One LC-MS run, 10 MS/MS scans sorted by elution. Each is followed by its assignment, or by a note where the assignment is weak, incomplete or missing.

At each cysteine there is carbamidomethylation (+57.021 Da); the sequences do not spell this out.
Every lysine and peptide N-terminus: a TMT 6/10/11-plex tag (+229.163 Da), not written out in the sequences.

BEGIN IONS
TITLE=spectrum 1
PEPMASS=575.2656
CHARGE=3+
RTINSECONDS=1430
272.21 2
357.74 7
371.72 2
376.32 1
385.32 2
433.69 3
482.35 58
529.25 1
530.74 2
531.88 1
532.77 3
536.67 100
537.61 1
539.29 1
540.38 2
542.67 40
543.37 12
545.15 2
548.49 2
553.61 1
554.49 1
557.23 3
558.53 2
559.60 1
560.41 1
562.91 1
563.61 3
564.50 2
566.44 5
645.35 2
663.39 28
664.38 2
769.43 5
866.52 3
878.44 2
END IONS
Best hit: unknown

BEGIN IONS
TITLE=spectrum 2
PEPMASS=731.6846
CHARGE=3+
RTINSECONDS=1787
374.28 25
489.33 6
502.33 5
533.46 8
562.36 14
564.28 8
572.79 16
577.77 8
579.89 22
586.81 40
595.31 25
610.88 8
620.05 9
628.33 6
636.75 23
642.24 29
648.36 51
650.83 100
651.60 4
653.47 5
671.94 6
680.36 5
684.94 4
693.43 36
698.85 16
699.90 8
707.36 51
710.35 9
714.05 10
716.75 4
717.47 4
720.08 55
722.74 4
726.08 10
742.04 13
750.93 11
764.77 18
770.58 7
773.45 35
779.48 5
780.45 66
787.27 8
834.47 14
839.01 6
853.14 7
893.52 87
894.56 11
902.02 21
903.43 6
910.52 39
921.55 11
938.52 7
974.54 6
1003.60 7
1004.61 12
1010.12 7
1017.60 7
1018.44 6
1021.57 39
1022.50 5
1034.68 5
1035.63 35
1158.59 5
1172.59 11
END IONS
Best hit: ESSN(deam)SVSNHQLSGFDQAR, 0.98
Peaks accounted for:
- 374.28: y3
- 489.33: y4
- 502.33: y9-H2O++
- 533.46: b3
- 579.89: y10++
- 586.81: b9++
- 636.75: y11++
- 648.36: b4
- 650.83: b10++
- 680.36: y12++
- 693.43: y6
- 707.36: b11++
- 717.47: b5-H2O
- 726.08: parent-H2O+++
- 742.04: b12-H2O++
- 750.93: b12++
- 770.58: b13-H2O++
- 773.45: y14++
- 779.48: b13++
- 780.45: y7
- 834.47: b6
- 853.14: b14++
- 893.52: y8
- 894.56: y8 isotope
- 903.43: b7-H2O
- 910.52: b15++
- 921.55: b7
- 974.54: b16++
- 1003.60: y9-H2O
- 1010.12: b17++
- 1017.60: b8-H2O
- 1021.57: y9
- 1022.50: y9 isotope
- 1035.63: b8
- 1158.59: y10
- 1172.59: b9

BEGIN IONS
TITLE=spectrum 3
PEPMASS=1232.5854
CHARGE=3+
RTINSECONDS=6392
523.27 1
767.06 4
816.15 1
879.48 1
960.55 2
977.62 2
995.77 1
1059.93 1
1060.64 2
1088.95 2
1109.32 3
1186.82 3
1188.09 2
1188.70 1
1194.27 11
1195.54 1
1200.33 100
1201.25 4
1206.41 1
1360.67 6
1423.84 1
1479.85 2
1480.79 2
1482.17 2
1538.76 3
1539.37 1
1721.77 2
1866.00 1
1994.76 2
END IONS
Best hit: S(ph)HSLSRPGPTEGDAEGEAEGPVGSTLGSYATLTR, 0.45; else SHS(ph)LSRPGPTEGDAEGEAEGPVGSTLGSYATLTR, 0.30; else SHSLS(ph)RPGPTEGDAEGEAEGPVGSTLGSYATLTR, 0.10
The site of the modification is ambiguous.
Peaks accounted for for the first candidate:
- 523.27: b3-H3PO4
- 767.06: b13-H3PO4++
- 879.48: b6-H3PO4
- 977.62: b6
- 1109.32: b19++
- 1186.82: b22-H3PO4++
- 1200.33: parent-H3PO4+++
- 1479.85: y15
- 1480.79: y15 isotope
- 1482.17: y30++
- 1866.00: y19

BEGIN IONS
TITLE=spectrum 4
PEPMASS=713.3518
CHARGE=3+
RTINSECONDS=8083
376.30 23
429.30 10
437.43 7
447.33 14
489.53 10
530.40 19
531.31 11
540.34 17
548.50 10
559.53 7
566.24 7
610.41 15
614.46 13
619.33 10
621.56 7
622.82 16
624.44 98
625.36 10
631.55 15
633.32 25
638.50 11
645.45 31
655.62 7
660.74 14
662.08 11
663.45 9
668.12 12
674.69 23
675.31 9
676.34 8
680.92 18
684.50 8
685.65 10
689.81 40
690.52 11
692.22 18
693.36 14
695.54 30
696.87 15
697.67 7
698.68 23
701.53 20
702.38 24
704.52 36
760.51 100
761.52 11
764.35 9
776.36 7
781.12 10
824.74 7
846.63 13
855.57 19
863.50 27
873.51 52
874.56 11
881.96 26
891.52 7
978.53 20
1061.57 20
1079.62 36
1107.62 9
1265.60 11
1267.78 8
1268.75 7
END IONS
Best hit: SACDTVDTWLDD(-h2o)TAK, 0.40; else SACDTVDTWLDDT(-h2o)AK, 0.35; else SACDTVDTWLD(-h2o)DTAK, 0.15
The site of the modification is ambiguous.
Peaks accounted for for the first candidate:
- 376.30: y1
- 437.43: y6++
- 447.33: y2
- 540.34: b8++
- 548.50: y3
- 624.44: b9-H2O++
- 633.32: b9++
- 638.50: y9++
- 645.45: y4
- 663.45: b4
- 680.92: b10-H2O++
- 689.81: b10++
- 760.51: y5
- 761.52: y5 isotope
- 764.35: b5
- 846.63: b13++
- 855.57: y6-H2O
- 863.50: b6
- 873.51: y6
- 874.56: y6 isotope
- 881.96: b14++
- 978.53: b7
- 1061.57: b8-H2O
- 1079.62: b8
- 1265.60: b9

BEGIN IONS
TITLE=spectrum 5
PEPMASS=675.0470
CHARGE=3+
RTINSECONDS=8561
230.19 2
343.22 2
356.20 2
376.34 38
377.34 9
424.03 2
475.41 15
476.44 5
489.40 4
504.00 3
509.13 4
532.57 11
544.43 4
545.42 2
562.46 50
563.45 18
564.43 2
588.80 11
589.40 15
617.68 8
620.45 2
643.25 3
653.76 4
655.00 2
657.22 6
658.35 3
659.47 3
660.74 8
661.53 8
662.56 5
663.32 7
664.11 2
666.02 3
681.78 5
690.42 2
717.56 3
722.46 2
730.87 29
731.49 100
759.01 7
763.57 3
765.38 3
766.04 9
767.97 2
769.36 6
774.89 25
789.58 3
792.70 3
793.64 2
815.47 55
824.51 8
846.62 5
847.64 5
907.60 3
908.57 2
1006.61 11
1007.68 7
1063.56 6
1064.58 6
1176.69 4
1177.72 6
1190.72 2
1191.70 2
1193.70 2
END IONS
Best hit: N(deam)GDYLDVGIGQVSVK, 0.85
Peaks accounted for:
- 376.34: y1
- 377.34: y1 isotope
- 475.41: y2
- 476.44: y2 isotope
- 489.40: a3
- 509.13: y8++
- 532.57: b8++
- 544.43: y3-H2O
- 545.42: y3-H2O isotope
- 562.46: y3
- 563.45: y3 isotope
- 589.40: b9++
- 617.68: b10++
- 661.53: y4
- 662.56: y4 isotope
- 663.32: b4-NH3
- 722.46: b12-H2O++
- 731.49: b12++
- 766.04: b13-H2O++
- 774.89: b13++
- 789.58: y5
- 815.47: b14-H2O++
- 824.51: b14++
- 846.62: y6
- 1177.72: b9

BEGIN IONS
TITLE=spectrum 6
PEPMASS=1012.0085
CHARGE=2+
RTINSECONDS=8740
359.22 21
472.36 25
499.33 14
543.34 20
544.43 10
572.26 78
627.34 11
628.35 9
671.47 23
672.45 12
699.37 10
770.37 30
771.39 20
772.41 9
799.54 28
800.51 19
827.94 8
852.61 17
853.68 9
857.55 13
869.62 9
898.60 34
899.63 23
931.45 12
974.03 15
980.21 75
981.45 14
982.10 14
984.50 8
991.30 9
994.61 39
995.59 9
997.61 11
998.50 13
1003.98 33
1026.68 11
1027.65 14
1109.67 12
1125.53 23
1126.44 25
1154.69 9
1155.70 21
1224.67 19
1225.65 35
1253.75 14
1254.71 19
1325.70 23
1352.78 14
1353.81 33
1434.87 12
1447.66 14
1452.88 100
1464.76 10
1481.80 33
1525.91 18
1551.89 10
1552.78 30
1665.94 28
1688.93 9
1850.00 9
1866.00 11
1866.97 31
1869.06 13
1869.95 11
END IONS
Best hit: unknown

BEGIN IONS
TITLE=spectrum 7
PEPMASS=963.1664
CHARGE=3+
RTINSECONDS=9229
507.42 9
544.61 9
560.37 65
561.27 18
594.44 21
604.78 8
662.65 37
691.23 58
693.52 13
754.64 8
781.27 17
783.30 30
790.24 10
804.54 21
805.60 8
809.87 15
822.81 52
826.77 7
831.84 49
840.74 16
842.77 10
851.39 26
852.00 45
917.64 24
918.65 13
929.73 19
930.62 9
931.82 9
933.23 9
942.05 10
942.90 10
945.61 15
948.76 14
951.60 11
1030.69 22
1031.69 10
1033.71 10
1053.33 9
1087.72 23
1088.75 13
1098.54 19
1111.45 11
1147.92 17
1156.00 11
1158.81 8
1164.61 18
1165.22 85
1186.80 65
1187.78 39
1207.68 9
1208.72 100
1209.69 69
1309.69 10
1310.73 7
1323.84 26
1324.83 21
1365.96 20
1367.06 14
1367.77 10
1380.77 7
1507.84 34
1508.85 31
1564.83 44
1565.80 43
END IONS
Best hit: AGSN(deam)MLLIGVHGPTTPCEEVSMK, 0.95
Peaks accounted for:
- 507.42: y2
- 544.61: b9++
- 560.37: b4
- 561.27: b4 isotope
- 594.44: y3
- 662.65: b11++
- 691.23: b12++
- 693.52: y4
- 754.64: y11++
- 781.27: b14-H2O++
- 783.30: y12++
- 790.24: b14++
- 804.54: b6
- 840.74: b15++
- 851.39: y13++
- 917.64: b7
- 918.65: b7 isotope
- 929.73: y15++
- 951.60: y6
- 1030.69: b8
- 1031.69: b8 isotope
- 1033.71: b18++ or y17-H2O++
- 1087.72: b9
- 1088.75: b9 isotope
- 1147.92: b20++
- 1158.81: a10
- 1164.61: y19++
- 1186.80: b10
- 1187.78: b10 isotope
- 1208.72: y8
- 1209.69: y8 isotope
- 1309.69: y9
- 1310.73: y9 isotope
- 1323.84: b11
- 1324.83: b11 isotope
- 1380.77: b12
- 1507.84: y11
- 1508.85: y11 isotope
- 1564.83: y12
- 1565.80: y12 isotope

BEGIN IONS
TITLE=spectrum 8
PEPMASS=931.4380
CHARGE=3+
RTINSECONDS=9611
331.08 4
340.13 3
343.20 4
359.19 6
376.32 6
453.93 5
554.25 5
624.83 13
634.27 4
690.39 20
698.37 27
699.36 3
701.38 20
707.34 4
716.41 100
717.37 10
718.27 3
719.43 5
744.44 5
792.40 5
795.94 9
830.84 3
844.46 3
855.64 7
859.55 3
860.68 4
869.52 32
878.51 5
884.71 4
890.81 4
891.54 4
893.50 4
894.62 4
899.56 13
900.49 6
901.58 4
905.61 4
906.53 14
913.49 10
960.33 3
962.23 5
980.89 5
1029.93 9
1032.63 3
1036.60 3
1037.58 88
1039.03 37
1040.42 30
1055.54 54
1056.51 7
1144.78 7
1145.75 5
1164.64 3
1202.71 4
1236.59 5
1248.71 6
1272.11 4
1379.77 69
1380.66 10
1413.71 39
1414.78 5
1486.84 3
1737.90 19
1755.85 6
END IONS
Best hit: LYQSAGGMPGGMPGGFPGGGAPPSGGASSG, 0.90
Peaks accounted for:
- 343.20: b1
- 624.83: b11++
- 690.39: b12++
- 698.37: y9-H2O
- 699.36: y9-H2O isotope
- 716.41: y9
- 717.37: y9 isotope
- 795.94: b15++
- 844.46: y11
- 869.52: b16++
- 906.53: b7
- 1029.93: b21-H2O++
- 1037.58: b8
- 1039.03: b21++
- 1055.54: y14
- 1056.51: y14 isotope
- 1202.71: y15
- 1236.59: b26++
- 1248.71: b11
- 1272.11: b27++
- 1379.77: b12
- 1380.66: b12 isotope
- 1413.71: y18
- 1414.78: y18 isotope
- 1737.90: b16
- 1755.85: y22

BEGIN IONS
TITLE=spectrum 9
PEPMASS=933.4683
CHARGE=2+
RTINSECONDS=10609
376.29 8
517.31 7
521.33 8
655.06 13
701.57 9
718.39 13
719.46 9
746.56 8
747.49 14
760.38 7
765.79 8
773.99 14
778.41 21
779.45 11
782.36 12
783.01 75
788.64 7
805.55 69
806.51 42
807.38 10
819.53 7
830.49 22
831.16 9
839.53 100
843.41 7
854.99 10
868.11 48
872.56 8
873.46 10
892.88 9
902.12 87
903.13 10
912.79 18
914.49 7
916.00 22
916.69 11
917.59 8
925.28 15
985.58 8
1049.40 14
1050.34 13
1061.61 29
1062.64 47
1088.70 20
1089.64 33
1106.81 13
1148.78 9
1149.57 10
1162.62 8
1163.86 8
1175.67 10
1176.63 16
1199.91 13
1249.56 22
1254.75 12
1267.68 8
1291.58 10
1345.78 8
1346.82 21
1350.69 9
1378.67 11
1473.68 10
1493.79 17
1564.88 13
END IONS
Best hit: SSLNSSPWSGLM(ox)ALGN, 0.70
Peaks accounted for:
- 376.29: a2
- 517.31: b3
- 521.33: y5
- 701.57: b5-NH3
- 718.39: b5
- 760.38: y8-H2O
- 778.41: y8
- 779.45: y8 isotope
- 788.64: b6-NH3
- 805.55: b6
- 806.51: b6 isotope
- 1061.61: y10
- 1088.70: b8
- 1148.78: y11
- 1175.67: b9
- 1345.78: b11

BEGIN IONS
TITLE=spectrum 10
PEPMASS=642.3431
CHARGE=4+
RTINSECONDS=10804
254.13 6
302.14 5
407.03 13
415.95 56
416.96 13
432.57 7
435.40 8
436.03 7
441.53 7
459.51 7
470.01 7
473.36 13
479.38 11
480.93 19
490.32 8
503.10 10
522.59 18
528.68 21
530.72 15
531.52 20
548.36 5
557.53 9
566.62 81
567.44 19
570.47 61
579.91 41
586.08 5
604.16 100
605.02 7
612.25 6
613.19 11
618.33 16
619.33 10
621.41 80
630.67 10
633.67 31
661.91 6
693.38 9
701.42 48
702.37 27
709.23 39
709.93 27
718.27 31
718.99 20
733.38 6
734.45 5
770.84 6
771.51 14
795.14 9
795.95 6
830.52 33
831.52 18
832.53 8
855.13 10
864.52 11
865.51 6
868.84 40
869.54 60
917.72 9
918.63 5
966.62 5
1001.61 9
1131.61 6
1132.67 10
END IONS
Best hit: MEFHLIPHSLPGFPDTQTIR selected as M+1, 0.25
Peaks accounted for:
- 415.95: y7++
- 490.32: b2
- 557.53: y10-H2O++
- 566.62: y10++
- 618.33: y5
- 718.27: b10++
- 733.38: y6
- 795.14: b12++
- 830.52: y7
- 831.52: y7 isotope
- 868.84: b13++
- 869.54: b5-H2O
- 1131.61: y10

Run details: The sample material stems from Homo sapiens. Recorded for this sample: run type: fraction series; strain: Jurkat; material: cells; health: T-cell acute lymphoblastic leukemia cell line; time: 4 hours; tmt channels: vehicle (DMSO) x3, ALV1 1 µM, ALV2 1 µM; fraction: 12. Digestion enzyme: trypsin. Which instrument and fragmentation? Orbitrap Fusion Lumos and CID. Expect fragment mass errors of up to 0.5 m/z.